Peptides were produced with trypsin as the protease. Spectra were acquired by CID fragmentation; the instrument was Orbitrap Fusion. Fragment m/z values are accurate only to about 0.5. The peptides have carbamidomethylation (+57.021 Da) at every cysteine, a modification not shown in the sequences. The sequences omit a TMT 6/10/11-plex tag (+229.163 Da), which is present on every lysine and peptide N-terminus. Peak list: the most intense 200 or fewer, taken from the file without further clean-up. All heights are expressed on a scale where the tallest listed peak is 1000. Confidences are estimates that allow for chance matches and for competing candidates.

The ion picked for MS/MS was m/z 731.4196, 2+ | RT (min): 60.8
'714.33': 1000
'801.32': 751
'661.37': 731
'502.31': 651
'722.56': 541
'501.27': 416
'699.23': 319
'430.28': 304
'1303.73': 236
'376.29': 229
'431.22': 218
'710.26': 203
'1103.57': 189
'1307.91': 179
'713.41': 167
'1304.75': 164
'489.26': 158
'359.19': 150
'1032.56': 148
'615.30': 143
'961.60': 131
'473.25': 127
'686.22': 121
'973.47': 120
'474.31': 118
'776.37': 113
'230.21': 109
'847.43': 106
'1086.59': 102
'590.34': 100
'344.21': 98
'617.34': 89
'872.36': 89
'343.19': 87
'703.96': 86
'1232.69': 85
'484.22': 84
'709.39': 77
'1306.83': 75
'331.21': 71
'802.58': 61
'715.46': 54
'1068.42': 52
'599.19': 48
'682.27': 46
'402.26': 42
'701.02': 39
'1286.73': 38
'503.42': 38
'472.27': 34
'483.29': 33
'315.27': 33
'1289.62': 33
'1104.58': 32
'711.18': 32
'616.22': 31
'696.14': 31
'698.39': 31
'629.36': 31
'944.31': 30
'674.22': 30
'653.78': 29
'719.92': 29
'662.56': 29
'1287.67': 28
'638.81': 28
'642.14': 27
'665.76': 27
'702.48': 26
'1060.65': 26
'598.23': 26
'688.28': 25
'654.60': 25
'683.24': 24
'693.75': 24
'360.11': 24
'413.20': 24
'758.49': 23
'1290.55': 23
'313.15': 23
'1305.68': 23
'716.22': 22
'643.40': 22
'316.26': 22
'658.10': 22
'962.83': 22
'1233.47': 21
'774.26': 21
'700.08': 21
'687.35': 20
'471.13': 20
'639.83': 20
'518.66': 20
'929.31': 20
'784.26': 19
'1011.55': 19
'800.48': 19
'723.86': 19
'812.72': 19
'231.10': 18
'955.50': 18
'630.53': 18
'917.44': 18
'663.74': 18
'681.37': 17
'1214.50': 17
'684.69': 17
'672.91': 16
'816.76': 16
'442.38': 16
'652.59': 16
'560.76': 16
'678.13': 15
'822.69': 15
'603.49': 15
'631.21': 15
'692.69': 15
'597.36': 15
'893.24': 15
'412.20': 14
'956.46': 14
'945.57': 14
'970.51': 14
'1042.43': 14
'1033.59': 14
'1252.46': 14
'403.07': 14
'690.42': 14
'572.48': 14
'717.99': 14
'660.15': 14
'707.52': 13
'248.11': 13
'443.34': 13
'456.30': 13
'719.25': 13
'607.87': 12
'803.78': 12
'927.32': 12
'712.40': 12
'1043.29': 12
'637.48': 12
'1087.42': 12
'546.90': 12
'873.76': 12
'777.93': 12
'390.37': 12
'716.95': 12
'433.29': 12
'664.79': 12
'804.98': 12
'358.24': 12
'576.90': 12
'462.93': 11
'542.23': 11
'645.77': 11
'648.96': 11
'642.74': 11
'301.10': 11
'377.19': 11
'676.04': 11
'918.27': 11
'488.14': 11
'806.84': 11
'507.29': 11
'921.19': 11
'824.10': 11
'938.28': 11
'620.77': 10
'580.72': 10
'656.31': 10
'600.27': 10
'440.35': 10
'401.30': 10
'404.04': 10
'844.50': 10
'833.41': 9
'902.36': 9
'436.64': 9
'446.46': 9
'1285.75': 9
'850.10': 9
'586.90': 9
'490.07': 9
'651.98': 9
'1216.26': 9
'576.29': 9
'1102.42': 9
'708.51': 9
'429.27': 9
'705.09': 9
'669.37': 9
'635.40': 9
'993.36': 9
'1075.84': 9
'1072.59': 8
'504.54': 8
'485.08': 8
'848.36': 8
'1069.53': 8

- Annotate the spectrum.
  y1 +K	376.29
y2 +L	489.26
y3 +T	590.34
y4 +A	661.37
y5 +D	776.37
y6 +A	847.43
y7 +N	961.60
y8 +A	1032.56
y9 +A	1103.57
b1 +E	359.19
b2 +A	430.28
b3 +A	501.27
b4 +N	615.30
b5 +A	686.22
b6 +D	801.32
b7 +A	872.36
b8 +T	973.47
b9 +L	1086.59
y4-18	643.40
y5-18	758.49
b3-18	483.29
b3-17	484.22
b4-17	598.23
a1	331.21
a2	402.26
a3	473.25
p-18^2	722.56
b1 iso1	360.11
y1 iso1	377.19
b3-17 iso1	485.08
y2 iso1	490.07
b4 iso1	616.22
y4 iso1	662.56
b5 iso1	687.35
y6 iso1	848.36
y8 iso1	1033.59
b9 iso1	1087.42
y9 iso1	1104.58

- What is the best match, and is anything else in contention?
  EAANADATLK (99%)

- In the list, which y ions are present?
  y1, y2, y3, y4, y5, y6, y7, y8 and y9.

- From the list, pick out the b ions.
  b1, b2, b3, b4, b5, b6, b7, b8 and b9.